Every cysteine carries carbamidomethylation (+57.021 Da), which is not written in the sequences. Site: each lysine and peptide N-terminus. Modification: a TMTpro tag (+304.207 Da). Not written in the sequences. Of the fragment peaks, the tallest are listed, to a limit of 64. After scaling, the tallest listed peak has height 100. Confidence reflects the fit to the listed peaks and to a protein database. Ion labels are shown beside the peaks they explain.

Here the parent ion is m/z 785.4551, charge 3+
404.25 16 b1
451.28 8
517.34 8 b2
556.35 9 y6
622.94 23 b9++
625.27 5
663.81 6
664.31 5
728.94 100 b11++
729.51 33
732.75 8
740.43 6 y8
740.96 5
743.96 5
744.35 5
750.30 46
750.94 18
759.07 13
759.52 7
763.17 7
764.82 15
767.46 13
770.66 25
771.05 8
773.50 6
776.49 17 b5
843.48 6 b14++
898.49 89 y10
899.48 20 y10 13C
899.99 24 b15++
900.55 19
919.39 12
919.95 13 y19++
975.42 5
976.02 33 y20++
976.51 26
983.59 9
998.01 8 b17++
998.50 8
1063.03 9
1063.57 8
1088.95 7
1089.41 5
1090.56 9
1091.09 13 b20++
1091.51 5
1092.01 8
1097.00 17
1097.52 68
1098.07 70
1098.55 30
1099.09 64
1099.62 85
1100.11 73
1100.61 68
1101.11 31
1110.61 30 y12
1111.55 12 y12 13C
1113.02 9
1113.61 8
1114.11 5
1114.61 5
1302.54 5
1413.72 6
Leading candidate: VLGTTQALRPDGTALPVGGAR
Certainty: secure, 99%
Formula: C96[13C]7H177N29[15N]2O31
Precursor error: +1.4 ppm
Share of listed intensity explained: 32%
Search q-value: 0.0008
Neutral mass: 2353.343 Da
Residues whose order the peaks leave open: G3-T5, Q6-R9, P10-D11, G12-T13, P16-V17, G18-A20

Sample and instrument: The sample was taken from Streptomyces formicae. Sample conditions: material: whole-cell biomass; medium: SFM agar; time: 5 days growth. Proteins were proteolysed with trypsin. Fragmentation: CID; instrument: Orbitrap Eclipse. Fragment m/z values are accurate only to about 0.5.